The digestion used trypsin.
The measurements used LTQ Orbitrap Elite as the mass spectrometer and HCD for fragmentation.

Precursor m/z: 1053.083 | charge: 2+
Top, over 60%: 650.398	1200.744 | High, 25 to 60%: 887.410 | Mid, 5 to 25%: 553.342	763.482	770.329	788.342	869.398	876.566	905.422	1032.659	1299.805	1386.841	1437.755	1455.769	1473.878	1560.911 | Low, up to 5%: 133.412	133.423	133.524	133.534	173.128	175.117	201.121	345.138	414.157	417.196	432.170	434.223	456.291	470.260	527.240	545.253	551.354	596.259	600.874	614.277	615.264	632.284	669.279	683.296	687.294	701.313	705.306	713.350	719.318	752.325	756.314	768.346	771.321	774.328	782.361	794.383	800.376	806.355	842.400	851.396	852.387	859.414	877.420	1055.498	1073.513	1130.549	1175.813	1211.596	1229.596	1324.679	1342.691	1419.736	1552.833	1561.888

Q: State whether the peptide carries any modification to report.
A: No.

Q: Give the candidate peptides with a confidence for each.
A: SITDQSSSVPAGVILPPPAIR
Probability correct: 99%
Competing matches: none

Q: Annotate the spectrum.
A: 173.13 is a2, 175.12 is y1, 201.12 is b2, 345.14 is internal TDQ, 417.20 is b4, 432.17 is internal TDQS, 456.29 is y4, 527.24 is b5-H2O, 545.25 is b5, 551.35 is internal PAGVIL, 553.34 is y5, 600.87 is y12++, 614.28 is b6-H2O, 615.26 is b6-NH3, 632.28 is b6, 650.40 is y6, 701.31 is b7-H2O, 719.32 is b7, 763.48 is y7, 788.34 is b8-H2O, 806.36 is b8, 876.57 is y8, 877.42 is a9, 887.41 is b9-H2O, 905.42 is b9, 1032.66 is y10, 1055.50 is b11-H2O, 1073.51 is b11, 1130.55 is b12, 1200.74 is y12, 1211.60 is b13-H2O, 1229.60 is b13, 1299.81 is y13, 1324.68 is b14-H2O, 1342.69 is b14, 1386.84 is y14, 1437.76 is b15-H2O, 1455.77 is b15, 1473.88 is y15, 1552.83 is b16, 1560.91 is y16

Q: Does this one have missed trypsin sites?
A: Zero.

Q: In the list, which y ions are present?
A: y1, y4, y5, y6, y7, y8, y10, y12, y13, y14, y15 and y16.